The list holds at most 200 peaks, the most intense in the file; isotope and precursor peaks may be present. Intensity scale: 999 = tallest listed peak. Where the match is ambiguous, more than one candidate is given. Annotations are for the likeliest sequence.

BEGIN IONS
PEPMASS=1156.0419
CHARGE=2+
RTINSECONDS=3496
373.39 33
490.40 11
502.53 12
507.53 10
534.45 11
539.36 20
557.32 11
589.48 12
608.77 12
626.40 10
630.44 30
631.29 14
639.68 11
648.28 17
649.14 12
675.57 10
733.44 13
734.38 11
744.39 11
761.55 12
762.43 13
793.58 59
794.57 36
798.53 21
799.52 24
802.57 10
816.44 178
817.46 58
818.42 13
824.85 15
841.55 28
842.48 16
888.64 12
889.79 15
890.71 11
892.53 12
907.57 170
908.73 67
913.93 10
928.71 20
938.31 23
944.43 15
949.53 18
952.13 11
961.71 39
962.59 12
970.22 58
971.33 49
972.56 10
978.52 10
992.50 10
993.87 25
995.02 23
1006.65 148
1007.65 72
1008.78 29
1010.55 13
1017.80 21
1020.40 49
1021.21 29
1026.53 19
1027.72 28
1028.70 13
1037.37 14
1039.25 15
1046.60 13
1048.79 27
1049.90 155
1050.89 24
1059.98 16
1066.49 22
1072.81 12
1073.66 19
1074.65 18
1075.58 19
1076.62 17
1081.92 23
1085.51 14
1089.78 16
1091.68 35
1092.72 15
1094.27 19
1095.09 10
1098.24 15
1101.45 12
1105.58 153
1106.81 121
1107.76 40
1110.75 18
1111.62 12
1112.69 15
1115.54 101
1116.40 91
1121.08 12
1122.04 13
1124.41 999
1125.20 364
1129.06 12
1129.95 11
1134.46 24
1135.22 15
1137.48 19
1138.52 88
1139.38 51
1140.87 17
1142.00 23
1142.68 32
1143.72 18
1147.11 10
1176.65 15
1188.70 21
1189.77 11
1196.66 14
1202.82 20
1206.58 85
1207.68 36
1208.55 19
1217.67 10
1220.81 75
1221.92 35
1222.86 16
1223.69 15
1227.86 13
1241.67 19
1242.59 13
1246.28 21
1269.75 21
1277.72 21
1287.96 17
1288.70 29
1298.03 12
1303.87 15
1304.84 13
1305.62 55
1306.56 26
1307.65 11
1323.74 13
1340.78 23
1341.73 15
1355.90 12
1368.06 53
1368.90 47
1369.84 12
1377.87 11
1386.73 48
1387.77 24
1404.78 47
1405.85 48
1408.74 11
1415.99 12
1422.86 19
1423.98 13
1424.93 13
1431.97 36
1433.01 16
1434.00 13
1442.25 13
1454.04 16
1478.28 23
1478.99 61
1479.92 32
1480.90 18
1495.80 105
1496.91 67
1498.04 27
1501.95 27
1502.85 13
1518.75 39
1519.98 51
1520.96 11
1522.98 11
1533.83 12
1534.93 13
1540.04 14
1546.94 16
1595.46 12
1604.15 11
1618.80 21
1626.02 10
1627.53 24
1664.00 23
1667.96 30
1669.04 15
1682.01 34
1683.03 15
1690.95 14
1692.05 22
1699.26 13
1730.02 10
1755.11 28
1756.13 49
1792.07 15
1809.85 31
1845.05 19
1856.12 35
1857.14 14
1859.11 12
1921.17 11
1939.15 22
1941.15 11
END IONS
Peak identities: y3 +LLK (373.39), y5 +QE (630.44), y6 +Y (793.58), y7 +N (907.57), y8 +V (1006.65), y9 +V (1105.58), y10 +D (1220.81), y12 +QM[Oxidation] (1495.80), y14 +GD (1667.96), y16++ +TS (928.71), b8 (816.44), b11 +QM[Oxidation]D (1206.58), b12 +V (1305.62), b13 +V (1404.78), b14 +N (1518.75), b16 +YQ (1809.85), b8-H2O (798.53), b8-NH3 (799.52), b13-H2O (1386.73), y5 M+1 (631.29), y6 M+1 (794.57), b8 M+1 (817.46), y7 M+1 (908.73), y8 M+1 (1007.65), b11 M+1 (1207.68), y10 M+1 (1221.92), b12 M+1 (1306.56), b13 M+1 (1405.85), y12 M+1 (1496.91), y14 M+1 (1669.04)
Peptide: [Gln->pyro-Glu]-QKSETSGDQM[Oxidation]DVVNYQELLK, confident, 99%
PTMs: cyclisation to pyroglutamate on the N-terminus and oxidation on M10 | Theoretical neutral mass: 2310.0686 Da | Matched intensity: 27% | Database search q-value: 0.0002 | Protein match: Tellurite associated resistance protein (CD630_16390, Q186J3) | Location: 206-225 | Protein's organism: Clostridioides difficile | Neutral mass: 2310.069 Da | Residues whose order the peaks leave open: Q1-E4, T5-S6, G7-D8, Q9-M10, L18-K20

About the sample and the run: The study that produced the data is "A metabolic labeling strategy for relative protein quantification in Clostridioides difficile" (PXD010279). The specimen is from Clostridioides difficile 630. The study establishes 15N metabolic labeling for relative protein quantification in Clostridioides difficile 630Δerm. Cytosolic proteomes of cells grown in complex medium (BHI) and two minimal media (CDMM, CDCM), harvested in late exponential and early stationary phase in biological triplicates, were spiked with a 15N-labelled heavy standard and compared with label-free quantification (NSAF, LFQ). Experimental condition: strain: 630Δerm; material: cells; extract: cytosolic protein fraction; medium: brain heart infusion (BHI) complex medium; time: late exponential phase; internal standard: 15N-labelled cells grown on 15N-CDCM. The proteins were cleaved with trypsin. Fragmentation was carried out by CID, with LTQ Orbitrap Velos as the instrument. Fragments were measured at unit resolution, so match them within 0.5 m/z.